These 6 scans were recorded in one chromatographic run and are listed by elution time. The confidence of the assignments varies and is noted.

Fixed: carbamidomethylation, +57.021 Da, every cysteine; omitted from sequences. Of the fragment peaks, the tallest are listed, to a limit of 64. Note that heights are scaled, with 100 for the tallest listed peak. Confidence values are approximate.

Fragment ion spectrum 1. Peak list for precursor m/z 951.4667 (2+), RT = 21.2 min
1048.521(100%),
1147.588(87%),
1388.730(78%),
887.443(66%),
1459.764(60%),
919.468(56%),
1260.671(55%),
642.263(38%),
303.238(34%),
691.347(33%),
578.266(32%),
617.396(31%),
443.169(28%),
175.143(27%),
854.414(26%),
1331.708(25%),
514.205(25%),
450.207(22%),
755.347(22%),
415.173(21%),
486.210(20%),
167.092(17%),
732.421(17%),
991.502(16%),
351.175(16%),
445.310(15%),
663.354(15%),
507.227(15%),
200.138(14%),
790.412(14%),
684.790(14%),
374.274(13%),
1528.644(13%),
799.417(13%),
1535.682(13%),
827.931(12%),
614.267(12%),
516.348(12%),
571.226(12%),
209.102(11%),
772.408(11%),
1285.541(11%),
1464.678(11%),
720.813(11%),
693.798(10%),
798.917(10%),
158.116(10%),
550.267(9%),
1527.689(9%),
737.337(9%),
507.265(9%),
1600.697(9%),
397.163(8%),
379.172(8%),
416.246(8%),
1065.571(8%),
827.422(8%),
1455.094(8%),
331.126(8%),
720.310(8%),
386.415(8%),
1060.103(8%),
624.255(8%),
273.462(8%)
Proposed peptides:
  TM(ox)GHAGAIVGGSDDTAAAKK(me2) [0.85]
  TM(ox)GHAGAIVGGSDDTAAAK(me2)K [0.05]
The doubt is over which residue is modified.
Explained peaks (top candidate): 158.116 y1-NH3, 175.143 y1, 200.138 int AK, 209.102 int HA, 303.238 y2, 374.274 y3, 379.172 b4-CH4SO, 415.173 a4, 443.169 b4, 445.310 y4, 450.207 b5-CH4SO, 486.210 a5, 507.227 b6-CH4SO, 514.205 b5, 516.348 y5, 571.226 b6, 578.266 b7-CH4SO, 614.267 a7, 617.396 y6, 624.255 b7-H2O, 642.263 b7, 684.790 b15-H2O++, 691.347 b8-CH4SO, 693.798 b15++, 720.310 b16-H2O++, 720.813 b16-H2O++ M+1, 732.421 y7, 737.337 b8-H2O, 755.347 b8, 790.412 b9-CH4SO, 798.917 y17++, 799.417 y17++ M+1, 827.422 y18++, 827.931 y18++ M+1, 854.414 b9, 919.468 precursor-CH4SO++, 991.502 y10, 1048.521 y11, 1147.588 y12, 1260.671 y13, 1285.541 b14, 1331.708 y14, 1388.730 y15, 1459.764 y16

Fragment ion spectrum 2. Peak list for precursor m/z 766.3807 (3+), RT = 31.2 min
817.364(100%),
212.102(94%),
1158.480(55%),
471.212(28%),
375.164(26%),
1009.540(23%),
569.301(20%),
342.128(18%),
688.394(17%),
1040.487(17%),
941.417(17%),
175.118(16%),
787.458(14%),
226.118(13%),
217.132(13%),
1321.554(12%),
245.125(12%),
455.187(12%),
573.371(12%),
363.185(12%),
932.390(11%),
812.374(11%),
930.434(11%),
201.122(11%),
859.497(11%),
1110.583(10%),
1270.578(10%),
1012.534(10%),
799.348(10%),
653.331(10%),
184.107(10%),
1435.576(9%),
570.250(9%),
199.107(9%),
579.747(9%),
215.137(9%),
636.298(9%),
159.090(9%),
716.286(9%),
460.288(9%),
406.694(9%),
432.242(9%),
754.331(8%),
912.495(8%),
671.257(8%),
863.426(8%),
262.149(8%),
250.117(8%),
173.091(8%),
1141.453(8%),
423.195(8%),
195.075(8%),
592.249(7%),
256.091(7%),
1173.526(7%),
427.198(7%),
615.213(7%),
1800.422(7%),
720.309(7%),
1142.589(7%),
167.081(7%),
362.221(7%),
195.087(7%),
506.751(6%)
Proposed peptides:
  AAH(ox)HHIEEVFTPFPVHGLDK [0.15]
  AAHH(ox)HIEEVFTPFPVHGLDK [0.15]
  AAHHH(ox)IEEVFTPFPVHGLDK [0.15]
The doubt is over which residue is modified.
Explained peaks (top candidate): 406.694 b7++, 432.242 y4, 471.212 b8++, 569.301 y5, 570.250 b5, 812.374 b7, 912.495 y8, 941.417 b8, 1009.540 y9, 1040.487 b9, 1110.583 y10, 1270.578 b11-H2O

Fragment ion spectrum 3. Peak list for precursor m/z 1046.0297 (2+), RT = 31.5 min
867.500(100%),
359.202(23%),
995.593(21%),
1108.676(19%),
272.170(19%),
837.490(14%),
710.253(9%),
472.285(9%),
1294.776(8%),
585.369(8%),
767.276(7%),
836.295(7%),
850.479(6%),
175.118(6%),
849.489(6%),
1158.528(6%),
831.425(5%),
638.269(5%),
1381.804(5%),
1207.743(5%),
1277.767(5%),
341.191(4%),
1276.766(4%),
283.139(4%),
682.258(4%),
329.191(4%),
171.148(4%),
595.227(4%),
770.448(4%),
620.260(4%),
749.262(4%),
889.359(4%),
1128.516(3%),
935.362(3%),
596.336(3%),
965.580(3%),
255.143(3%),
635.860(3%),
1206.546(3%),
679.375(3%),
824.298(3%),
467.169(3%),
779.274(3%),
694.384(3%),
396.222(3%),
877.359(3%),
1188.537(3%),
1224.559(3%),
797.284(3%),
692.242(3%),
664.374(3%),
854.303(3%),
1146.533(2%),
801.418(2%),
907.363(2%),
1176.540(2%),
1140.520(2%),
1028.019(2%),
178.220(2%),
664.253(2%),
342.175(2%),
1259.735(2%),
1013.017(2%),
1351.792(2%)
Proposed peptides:
  VVEDAGDSSVLKPGQIISPR plus an aluminium ion in place of three protons (+23.958 Da), site not determined [0.90]
Explained peaks: 171.148 a2, 175.118 y1, 255.143 y2-NH3, 272.170 y2, 283.139 int PGQ, 341.191 y3-H2O, 342.175 y3-NH3, 359.202 y3, 396.222 int PGQI, 467.169 b4, 472.285 y4, 585.369 y5, 595.227 b6, 596.336 int PGQIIS, 682.258 a7, 692.242 b7-H2O, 710.253 b7, 770.448 y7, 779.274 b8-H2O, 797.284 b8, 849.489 y8-H2O, 850.479 y8-NH3, 867.500 y8, 995.593 y9, 1108.676 y10, 1206.546 b12-H2O, 1207.743 y11, 1224.559 b12, 1276.766 y12-H2O, 1277.767 y12-H2O M+1, 1294.776 y12, 1381.804 y13

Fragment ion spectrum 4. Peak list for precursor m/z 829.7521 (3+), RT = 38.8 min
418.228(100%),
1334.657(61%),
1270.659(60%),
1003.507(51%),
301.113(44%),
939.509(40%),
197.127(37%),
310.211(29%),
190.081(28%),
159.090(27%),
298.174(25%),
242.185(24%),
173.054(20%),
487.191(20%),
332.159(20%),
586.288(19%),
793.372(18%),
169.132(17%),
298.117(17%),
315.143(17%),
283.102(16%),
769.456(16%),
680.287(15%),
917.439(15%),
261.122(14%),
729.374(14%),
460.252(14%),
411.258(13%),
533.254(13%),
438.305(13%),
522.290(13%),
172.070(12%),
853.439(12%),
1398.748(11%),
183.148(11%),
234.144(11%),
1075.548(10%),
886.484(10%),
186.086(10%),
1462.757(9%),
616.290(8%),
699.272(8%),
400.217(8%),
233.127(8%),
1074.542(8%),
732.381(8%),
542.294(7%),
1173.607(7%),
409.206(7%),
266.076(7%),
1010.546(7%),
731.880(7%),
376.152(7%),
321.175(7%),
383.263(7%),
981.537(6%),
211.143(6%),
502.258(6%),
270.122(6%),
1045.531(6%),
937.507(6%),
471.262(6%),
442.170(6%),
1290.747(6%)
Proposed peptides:
  N(deam)GQWQTPVIKPYAPILM(ox)DPSSK [0.90]
  NGQ(deam)WQTPVIKPYAPILM(ox)DPSSK [0.05]
The doubt is over which residue is modified.
Explained peaks (top candidate): 159.090 imm(W), 169.132 int PV-CO, 173.054 b2, 183.148 int PI-CO, 186.086 int GQ, 197.127 int PV, 211.143 int PI, 233.127 int PY-CO, 234.144 y2, 242.185 int IK, 261.122 int PY, 283.102 b3-H2O, 298.174 int TPV, 301.113 b3, 310.211 int PVI, 315.143 int QW, 321.175 y3, 332.159 int PYA, 376.152 int LM(ox)D, 400.217 y4-H2O, 411.258 int TPVI, 418.228 y4, 438.305 int PVIK, 460.252 int KPYA, 471.262 int PILM(ox), 487.191 b4, 502.258 y9++, 533.254 y5, 542.294 int PYAPI, 586.288 int PILM(ox)D, 616.290 y6-CH4SO, 680.287 y6, 699.272 b6-NH3, 729.374 y7-CH4SO, 731.880 y13++, 732.381 y13++ M+1, 793.372 y7, 886.484 y16++, 939.509 y9-CH4SO, 1003.507 y9, 1010.546 y10-CH4SO, 1074.542 y10, 1173.607 y11-CH4SO, 1270.659 y12-CH4SO, 1334.657 y12, 1398.748 y13-CH4SO, 1462.757 y13

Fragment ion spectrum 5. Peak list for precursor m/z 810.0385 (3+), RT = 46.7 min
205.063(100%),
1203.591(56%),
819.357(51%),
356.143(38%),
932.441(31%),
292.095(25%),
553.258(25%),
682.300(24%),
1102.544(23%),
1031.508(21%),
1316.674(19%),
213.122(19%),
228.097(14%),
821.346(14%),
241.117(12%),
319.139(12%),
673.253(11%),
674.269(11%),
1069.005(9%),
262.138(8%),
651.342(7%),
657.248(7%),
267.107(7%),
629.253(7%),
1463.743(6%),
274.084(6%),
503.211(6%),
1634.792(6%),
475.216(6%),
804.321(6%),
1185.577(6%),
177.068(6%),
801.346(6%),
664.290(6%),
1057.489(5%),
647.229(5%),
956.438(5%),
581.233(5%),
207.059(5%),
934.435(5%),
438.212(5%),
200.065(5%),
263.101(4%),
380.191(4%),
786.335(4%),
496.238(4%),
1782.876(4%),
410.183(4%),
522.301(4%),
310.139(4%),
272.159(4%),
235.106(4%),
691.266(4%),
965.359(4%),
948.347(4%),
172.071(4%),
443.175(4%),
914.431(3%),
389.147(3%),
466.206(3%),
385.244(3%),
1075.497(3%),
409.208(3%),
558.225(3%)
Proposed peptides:
  M(ox)GSPE(me)DFGNFITAVIHEGSFDK [0.85]
  M(ox)GSPED(me)FGNFITAVIHEGSFDK [0.05]
The doubt is over which residue is modified.
Explained peaks (top candidate): 172.071 int GN, 177.068 a2, 205.063 b2, 213.122 int PE(me)-CO, 228.097 b3-CH4SO, 235.106 int SF, 241.117 int PE(me), 262.138 y2, 263.101 int DF, 267.107 int HE, 272.159 int TAV, 274.084 b3-H2O, 292.095 b3, 319.139 int FGN, 356.143 int PE(me)D, 380.191 int IHE, 385.244 int ITAV, 389.147 b4, 409.208 y3, 410.183 y7++, 443.175 int SPE(me)D, 466.206 int FGNF, 496.238 y4, 503.211 int PE(me)DF, 553.258 y5, 647.229 b6, 664.290 y6-H2O, 674.269 int PE(me)DFGN, 682.300 y6, 801.346 y7-H2O, 819.357 y7, 914.431 y8-H2O, 932.441 y8, 965.359 b9, 1031.508 y9, 1069.005 y19++, 1102.544 y10, 1185.577 y11-H2O, 1203.591 y11, 1316.674 y12, 1463.743 y13, 1634.792 y15

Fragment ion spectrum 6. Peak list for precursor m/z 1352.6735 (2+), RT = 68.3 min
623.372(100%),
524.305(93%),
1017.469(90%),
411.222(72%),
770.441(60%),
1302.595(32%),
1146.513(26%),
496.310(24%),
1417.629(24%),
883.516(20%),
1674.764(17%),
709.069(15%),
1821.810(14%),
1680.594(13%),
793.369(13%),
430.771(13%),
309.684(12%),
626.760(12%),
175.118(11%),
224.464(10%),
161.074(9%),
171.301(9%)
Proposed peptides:
  (+26)-VLDGLVFLFSAVDGVEPQSETNWR [0.40]
Explained peaks: 175.118 y1, 411.222 b4, 496.310 a5, 524.305 b5, 623.372 b6, 770.441 b7, 883.516 b8, 1017.469 y8, 1146.513 y9, 1302.595 y11, 1417.629 y12, 1674.764 y15

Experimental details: Source species: Flavobacterium johnsoniae UW101. Sample details: strain: UW101; material: soluble fraction; extract: SDS-PAGE gel bands, trypsin digest. Digested with trypsin. Acquired on Orbitrap Fusion Lumos.